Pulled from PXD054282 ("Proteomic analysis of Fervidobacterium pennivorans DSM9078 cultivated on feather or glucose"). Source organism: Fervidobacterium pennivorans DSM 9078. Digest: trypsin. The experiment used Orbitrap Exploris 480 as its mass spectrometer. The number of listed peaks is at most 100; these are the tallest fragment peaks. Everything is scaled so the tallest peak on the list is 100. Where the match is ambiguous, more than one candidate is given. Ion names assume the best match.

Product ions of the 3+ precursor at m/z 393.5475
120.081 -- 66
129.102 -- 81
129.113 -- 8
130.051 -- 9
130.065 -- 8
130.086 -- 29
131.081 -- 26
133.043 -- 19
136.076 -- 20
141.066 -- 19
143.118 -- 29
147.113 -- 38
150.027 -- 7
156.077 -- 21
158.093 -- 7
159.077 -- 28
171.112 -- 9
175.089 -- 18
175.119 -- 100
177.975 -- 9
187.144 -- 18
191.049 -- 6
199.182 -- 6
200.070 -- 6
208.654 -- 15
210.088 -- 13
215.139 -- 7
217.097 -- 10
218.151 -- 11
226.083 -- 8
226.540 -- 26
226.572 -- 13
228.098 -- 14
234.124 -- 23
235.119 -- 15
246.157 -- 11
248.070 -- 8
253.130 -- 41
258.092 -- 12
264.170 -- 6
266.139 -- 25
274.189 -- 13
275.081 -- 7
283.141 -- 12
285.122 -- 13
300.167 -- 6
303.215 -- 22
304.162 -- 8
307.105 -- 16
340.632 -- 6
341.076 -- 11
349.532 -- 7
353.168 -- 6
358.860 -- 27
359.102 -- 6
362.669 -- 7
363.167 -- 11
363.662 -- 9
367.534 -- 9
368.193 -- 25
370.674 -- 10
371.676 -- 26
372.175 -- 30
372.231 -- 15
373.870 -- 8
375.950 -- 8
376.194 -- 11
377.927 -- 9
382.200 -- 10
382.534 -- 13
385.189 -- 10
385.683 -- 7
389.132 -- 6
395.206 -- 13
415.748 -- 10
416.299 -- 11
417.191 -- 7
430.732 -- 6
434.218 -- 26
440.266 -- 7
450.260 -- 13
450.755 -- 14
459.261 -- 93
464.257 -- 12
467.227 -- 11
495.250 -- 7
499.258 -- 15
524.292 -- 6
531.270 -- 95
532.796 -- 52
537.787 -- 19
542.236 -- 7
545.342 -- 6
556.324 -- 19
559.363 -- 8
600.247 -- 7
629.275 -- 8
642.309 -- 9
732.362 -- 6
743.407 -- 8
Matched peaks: 175.119 y1 +R, 303.215 y2 +K, 416.299 y3 +I, 208.654 y3^2+, 545.342 y4 +E, 415.748 y6^2+ +RE, 459.261 y7^2+ +S, 532.796 y8^2+ +F, 253.130 b4^2+, 158.093 y1-NH3, 264.170 y4-H2O^2+, 450.260 y7-H2O^2+, 450.755 y7-NH3^2+, 234.124 a2, 372.175 int(EEI), 120.081 imm. F, 129.113 imm. R
First choice: NFSREEIKR [very strong, 99%]
Modified residues: none | Calculated monoisotopic mass: 1177.6204 Da | Precursor mass error: +0.3 ppm | Explained intensity: 30% | Backbone bonds with an ion: 8 of 8 | Species: Fervidobacterium pennivorans | Precursor neutral mass: 1177.621 Da